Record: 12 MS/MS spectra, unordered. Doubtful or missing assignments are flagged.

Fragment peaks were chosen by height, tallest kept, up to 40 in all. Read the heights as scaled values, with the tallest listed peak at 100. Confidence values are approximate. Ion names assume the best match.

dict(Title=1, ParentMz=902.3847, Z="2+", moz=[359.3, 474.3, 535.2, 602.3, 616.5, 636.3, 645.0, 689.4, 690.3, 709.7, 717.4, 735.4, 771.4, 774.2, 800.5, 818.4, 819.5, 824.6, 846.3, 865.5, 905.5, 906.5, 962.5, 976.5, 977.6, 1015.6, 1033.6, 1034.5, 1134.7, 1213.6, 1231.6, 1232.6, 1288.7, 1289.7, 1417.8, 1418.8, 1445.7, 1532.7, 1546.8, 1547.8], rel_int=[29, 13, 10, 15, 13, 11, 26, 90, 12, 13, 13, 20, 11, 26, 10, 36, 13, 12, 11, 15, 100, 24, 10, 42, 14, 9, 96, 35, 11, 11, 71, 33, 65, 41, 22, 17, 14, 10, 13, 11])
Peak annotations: y8 905.5; y10 1033.6; y6 689.4; y12 1231.6; y13 1288.7; y9 976.5; y13 M+1 1289.7; y7 818.4; y10 M+1 1034.5; y12 M+1 1232.6; y3 or a3 359.3; y13²⁺ 645.0; y15²⁺ 774.2; y8 M+1 906.5; y14 1417.8; y14 M+1 1418.8; y5 602.3; b14 1445.7; y9 M+1 977.6; y15 1546.8; y12²⁺ 616.5; y7 M+1 819.5; y14²⁺ 709.7; y4 474.3; y6 M+1 690.3; b7 771.4; y15 M+1 1547.8; y12-H2O 1213.6; y11 1134.7; b15 1532.7; y10-H2O 1015.6
Leading candidate: E(+57.02)AEEGPTGASESQDSPR 0.30; else (+57.02)-EAEEGPTGASESQDSPR 0.25; else EAE(+57.02)EGPTGASESQDSPR 0.10

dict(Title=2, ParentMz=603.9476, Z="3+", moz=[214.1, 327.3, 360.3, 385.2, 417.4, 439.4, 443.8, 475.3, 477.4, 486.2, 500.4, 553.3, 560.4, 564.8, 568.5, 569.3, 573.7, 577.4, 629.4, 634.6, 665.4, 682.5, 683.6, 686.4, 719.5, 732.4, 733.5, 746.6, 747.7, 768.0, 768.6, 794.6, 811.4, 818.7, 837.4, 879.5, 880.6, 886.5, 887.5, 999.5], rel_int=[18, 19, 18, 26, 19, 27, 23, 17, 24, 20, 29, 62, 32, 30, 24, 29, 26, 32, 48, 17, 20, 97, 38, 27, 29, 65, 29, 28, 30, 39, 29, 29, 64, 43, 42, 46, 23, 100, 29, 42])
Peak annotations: b7 886.5; y5 682.5; y6 811.4; y4 553.3; b10²⁺ 629.4; b13²⁺ 818.7; b8 999.5; b12²⁺ 768.0; y5 M+1 683.6; b9²⁺ 564.8; b7 M+1 887.5; b8²⁺ 500.4; b11²⁺ 686.4; y3 439.4; b7²⁺ 443.8; b3-H2O 360.3
Leading candidate: (+42.01)-VVHSYEELEENYTR 0.60

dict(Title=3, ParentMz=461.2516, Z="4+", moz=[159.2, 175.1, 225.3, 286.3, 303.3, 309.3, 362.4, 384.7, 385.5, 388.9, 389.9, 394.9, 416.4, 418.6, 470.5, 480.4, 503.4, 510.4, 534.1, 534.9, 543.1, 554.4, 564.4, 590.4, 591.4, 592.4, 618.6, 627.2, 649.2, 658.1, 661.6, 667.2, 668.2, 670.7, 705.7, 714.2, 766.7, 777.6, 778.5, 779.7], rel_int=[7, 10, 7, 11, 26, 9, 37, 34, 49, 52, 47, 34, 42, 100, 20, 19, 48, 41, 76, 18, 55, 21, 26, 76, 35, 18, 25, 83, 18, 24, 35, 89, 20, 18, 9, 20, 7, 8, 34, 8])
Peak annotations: b11³⁺ 418.6; y12²⁺ 667.2; b11²⁺ 627.2; y5 590.4; b9-H2O²⁺ 534.1; b9²⁺ 543.1; y4 503.4; y3 416.4; b4 510.4; b9³⁺ 362.4; y6 or b12-H2O²⁺ 661.6; b10³⁺ 394.9; y2 303.3; y11²⁺ 618.6; y12-H2O²⁺ 658.1; b13²⁺ 714.2; b12²⁺ 670.7; y2-NH3 286.3; y1 175.1; y14²⁺ 766.7
Leading candidate: (+57.02)-RPAQPHRPSPASSLQR 0.60

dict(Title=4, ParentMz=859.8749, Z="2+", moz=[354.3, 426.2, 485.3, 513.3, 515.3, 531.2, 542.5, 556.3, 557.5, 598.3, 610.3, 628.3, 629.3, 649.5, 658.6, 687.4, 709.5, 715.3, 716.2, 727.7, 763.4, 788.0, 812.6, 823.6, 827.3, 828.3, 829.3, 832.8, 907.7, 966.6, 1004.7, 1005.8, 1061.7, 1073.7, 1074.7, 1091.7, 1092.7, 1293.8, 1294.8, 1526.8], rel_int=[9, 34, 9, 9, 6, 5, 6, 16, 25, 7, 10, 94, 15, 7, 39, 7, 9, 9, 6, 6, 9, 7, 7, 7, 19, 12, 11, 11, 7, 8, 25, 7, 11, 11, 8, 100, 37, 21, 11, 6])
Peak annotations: y11 1091.7; b7 628.3; y11 M+1 1092.7; b5 426.2; y10 1004.7; y13 1293.8; b7 M+1 629.3; y11-H2O 1073.7; y13 M+1 1294.8; b7-H2O 610.3; y7 763.4; a6 485.3; b6 513.3; b8 715.3; y16²⁺ 788.0; y10 M+1 1005.8; a8 687.4; y9 907.7; b9 812.6; b17-H2O 1526.8
Leading candidate: GSSGDSDSPGSSSLSLTR with a sodium ion in place of a proton (+21.982 Da) (unlocalised) 0.40

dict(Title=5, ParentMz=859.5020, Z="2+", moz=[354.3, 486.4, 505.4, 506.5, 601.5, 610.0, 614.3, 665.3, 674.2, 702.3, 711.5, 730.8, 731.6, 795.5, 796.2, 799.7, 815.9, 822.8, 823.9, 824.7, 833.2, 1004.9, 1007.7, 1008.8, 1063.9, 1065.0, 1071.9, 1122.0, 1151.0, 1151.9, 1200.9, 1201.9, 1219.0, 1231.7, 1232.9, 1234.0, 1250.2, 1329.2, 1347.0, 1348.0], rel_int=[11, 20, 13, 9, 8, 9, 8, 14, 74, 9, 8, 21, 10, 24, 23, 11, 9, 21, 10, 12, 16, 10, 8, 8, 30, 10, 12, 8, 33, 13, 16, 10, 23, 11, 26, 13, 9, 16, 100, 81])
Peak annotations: y12 1347.0; y12 M+1 1348.0; y12²⁺ 674.2; y10 1151.0; y9 1063.9; b11 1232.9; y13²⁺ 730.8; y4 486.4; b11 M+1 1234.0; y10 M+1 1151.9; b3-H2O 354.3; y9 M+1 1065.0; y6 711.5; b9 1007.7
Leading candidate: (+57.02)-NSIPVSPVRPKPIEK 0.70

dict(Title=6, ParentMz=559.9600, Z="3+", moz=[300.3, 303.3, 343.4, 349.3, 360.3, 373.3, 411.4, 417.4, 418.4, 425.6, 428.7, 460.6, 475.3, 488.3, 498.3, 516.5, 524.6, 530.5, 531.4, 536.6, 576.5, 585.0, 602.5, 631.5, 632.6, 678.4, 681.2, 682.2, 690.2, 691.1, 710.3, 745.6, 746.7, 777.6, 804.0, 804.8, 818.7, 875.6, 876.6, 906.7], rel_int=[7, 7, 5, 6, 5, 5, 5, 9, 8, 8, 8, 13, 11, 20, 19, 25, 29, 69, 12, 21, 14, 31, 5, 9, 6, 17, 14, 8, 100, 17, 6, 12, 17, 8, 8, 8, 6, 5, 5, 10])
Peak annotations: no assignments
Leading candidate: unidentified

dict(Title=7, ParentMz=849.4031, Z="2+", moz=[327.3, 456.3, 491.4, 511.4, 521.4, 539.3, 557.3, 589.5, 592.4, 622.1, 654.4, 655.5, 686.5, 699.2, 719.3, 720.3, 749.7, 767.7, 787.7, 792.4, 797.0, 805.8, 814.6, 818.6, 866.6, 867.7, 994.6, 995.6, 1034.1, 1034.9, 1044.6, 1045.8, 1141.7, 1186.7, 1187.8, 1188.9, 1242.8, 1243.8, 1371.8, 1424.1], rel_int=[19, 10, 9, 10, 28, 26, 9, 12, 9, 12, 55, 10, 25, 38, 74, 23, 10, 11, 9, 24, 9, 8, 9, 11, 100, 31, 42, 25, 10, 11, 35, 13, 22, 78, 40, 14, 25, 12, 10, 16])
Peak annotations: y7 866.6; y5 654.4; y8 994.6; b9 1044.6; y7 M+1 867.7; b5-H2O 539.3; y10 1242.8; y8 M+1 995.6; b6-H2O 686.5; y9 1141.7; b3 327.3; b9 M+1 1045.8; y10 M+1 1243.8; y10²⁺ 622.1; b4 456.3; y11 1371.8; y5 M+1 655.5; b7-H2O 814.6; y4 491.4; b5 557.3
Leading candidate: (+27.99)-QGLETFKPDYSEQK 0.90

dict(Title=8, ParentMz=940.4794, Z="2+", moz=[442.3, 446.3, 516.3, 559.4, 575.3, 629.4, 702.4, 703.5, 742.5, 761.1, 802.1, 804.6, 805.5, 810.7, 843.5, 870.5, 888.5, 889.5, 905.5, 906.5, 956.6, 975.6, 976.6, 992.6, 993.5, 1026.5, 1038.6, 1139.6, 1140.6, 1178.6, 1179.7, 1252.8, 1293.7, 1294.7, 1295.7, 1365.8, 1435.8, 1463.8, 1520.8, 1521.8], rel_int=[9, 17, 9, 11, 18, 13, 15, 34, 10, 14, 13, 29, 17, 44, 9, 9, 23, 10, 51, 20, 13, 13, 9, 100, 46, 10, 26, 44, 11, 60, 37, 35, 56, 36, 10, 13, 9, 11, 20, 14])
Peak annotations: y8 992.6; y9 1178.6; y10 1293.7; y7 905.5; y8 M+1 993.5; y14²⁺ 810.7; y9 M+1 1179.7; y10 M+1 1294.7; y5 703.5; y6 804.6; b8 888.5; y13 1520.8; y7 M+1 906.5; y4 575.3; y6 M+1 805.5; a5 446.3; b7 702.4; y13 M+1 1521.8; y13²⁺ 761.1; b9 975.6; y12 1463.8; a6 559.4; b8 M+1 889.5; b9 M+1 976.6; b8-H2O 870.5
Leading candidate: LFVGGLDWSTTQE(+57.02)TLR 0.55

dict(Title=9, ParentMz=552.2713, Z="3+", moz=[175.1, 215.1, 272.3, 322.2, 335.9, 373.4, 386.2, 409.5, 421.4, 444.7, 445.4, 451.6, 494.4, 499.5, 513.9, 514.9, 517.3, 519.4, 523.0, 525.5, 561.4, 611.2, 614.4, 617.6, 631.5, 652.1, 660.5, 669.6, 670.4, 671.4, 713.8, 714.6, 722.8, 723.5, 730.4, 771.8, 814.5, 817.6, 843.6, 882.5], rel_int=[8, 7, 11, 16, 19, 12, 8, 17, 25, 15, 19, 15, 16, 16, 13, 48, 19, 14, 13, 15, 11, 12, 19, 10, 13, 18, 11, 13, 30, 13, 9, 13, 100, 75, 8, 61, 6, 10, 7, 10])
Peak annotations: y11²⁺ 722.8; y12²⁺ 771.8; y12³⁺ 514.9; y3 421.4; b4 445.4; y2 322.2; y6 882.5; y1 175.1
Leading candidate: LPPHISQC(+57.02)DE(+57.02)VFR 0.35; else LPPHISQC(+57.02)D(+57.02)EVFR 0.35

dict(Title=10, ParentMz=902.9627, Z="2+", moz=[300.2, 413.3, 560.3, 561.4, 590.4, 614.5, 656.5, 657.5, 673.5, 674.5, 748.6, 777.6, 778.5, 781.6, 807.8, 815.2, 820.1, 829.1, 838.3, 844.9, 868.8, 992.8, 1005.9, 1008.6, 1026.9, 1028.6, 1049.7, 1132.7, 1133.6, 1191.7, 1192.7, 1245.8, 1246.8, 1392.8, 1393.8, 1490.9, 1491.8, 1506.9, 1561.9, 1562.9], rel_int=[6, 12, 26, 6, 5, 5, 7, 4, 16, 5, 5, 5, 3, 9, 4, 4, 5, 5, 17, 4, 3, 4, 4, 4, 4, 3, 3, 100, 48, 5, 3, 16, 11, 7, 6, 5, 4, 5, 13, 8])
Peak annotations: y10 1132.7; y10 M+1 1133.6; b4 560.3; y11 1245.8; b5 673.5; b13 1561.9; b3 413.3; y11 M+1 1246.8; b13 M+1 1562.9; y12 1392.8; b5-NH3 656.5; b2 300.2; y12 M+1 1393.8; b4 M+1 561.4; y6 614.5; b5 M+1 674.5; b12 1490.9; y7 777.6; b9 1191.7; b12 M+1 1491.8; b5-NH3 M+1 657.5; b8 1028.6; b9 M+1 1192.7
Leading candidate: (+57.02)-LELFLPEEYPMAAPK 0.55; else LE(+57.02)LFLPEEYPMAAPK 0.15

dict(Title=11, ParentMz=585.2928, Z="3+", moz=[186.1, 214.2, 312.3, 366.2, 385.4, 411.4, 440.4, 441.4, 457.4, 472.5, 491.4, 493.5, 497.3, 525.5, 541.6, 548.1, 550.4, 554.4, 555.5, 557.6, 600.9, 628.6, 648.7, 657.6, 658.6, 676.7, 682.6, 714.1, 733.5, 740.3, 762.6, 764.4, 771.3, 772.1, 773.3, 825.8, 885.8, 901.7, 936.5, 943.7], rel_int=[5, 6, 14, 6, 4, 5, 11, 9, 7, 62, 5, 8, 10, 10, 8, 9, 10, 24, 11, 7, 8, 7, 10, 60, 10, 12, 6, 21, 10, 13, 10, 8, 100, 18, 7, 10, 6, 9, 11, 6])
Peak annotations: y14²⁺ 771.3; y12²⁺ 657.6; y6 554.4; y13²⁺ 714.1; y4 440.4; y6 M+1 555.5; y5 497.3; b10²⁺ 600.9; b8²⁺ 493.5; y7 682.6; b2 214.2; a2 186.1; y8²⁺ 385.4
Leading candidate: NVNLWDKN(+0.98)SQGGPAPR 0.80; else NVNLWDKNSQ(+0.98)GGPAPR 0.05

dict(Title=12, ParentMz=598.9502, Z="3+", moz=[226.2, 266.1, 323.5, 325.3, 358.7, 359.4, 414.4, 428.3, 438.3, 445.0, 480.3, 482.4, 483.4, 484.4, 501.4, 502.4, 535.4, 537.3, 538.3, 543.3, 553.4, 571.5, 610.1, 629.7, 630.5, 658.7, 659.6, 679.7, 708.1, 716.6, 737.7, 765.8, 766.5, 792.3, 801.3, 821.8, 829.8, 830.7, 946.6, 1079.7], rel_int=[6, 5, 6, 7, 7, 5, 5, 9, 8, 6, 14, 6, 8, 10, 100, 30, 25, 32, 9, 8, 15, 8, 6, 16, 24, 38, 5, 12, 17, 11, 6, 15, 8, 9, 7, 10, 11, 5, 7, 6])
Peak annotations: y4 501.4; y11²⁺ 658.7; y12²⁺ 708.1; y13²⁺ 765.8; y14³⁺ 553.4; b4 480.3; y14²⁺ 829.8; y6 716.6; y4-NH3 484.4; b7 792.3; y4-H2O 483.4; b9 1079.7; y7²⁺ 445.0; y10²⁺ 610.1; b2 266.1
Leading candidate: HQDVPSQDD(+57.02)SKPTQR 0.45; else HQDVPSQD(+57.02)DSKPTQR 0.30

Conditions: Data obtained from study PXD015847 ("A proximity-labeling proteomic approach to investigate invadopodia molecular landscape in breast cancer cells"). The sample was prepared from Homo sapiens. Digestion was done with trypsin. MS/MS acquired on LTQ Orbitrap Velos. Expect fragment mass errors of up to 0.5 m/z.